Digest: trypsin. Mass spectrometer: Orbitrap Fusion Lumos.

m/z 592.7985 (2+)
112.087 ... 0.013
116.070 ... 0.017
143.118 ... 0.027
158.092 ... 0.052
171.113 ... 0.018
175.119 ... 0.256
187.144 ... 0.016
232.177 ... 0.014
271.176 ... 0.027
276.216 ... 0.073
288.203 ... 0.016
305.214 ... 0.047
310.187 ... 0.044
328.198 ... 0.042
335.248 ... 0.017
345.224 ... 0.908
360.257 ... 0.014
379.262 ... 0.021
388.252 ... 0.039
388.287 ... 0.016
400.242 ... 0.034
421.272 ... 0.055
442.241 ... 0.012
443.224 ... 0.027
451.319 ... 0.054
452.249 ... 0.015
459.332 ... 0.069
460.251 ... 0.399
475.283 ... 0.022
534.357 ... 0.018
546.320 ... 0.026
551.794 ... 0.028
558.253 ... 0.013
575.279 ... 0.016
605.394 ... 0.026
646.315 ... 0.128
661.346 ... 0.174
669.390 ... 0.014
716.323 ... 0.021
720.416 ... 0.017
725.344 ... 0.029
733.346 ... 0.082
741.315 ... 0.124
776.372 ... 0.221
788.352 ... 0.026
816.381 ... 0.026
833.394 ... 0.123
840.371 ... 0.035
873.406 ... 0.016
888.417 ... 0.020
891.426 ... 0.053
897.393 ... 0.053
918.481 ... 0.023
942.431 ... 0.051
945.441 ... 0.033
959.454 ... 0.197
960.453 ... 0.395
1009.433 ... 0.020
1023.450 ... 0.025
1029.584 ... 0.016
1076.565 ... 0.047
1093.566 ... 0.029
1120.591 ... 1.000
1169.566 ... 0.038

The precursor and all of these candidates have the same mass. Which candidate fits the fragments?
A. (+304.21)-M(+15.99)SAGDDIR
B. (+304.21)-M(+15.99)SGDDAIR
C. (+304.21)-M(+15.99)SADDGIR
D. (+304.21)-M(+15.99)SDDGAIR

(+304.21)-M(+15.99)SADDGIR (C). Matched ions (b and y): 7 for A, 6 for B, 11 for C and 6 for D.

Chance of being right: 99%
Peaks accounted for: [(345.22, "y3"), (460.25, "y4"), (175.12, "y1"), (776.37, "b5-CH4SO"), (661.35, "b4-CH4SO"), (646.32, "y6"), (833.39, "b6-CH4SO"), (733.35, "y7"), (897.39, "b6"), (158.09, "y1-NH3"), (305.21, "cleaved tag"), (328.20, "y3-NH3"), (840.37, "b5"), (725.34, "b4"), (271.18, "y2-NH3"), (443.22, "y4-NH3"), (546.32, "b3-CH4SO"), (475.28, "b2-CH4SO"), (716.32, "y7-NH3"), (288.20, "y2"), (575.28, "y5"), (452.25, "b1"), (112.09, "imm. R-NH3"), (558.25, "y5-NH3"), (442.24, "y4-H2O")]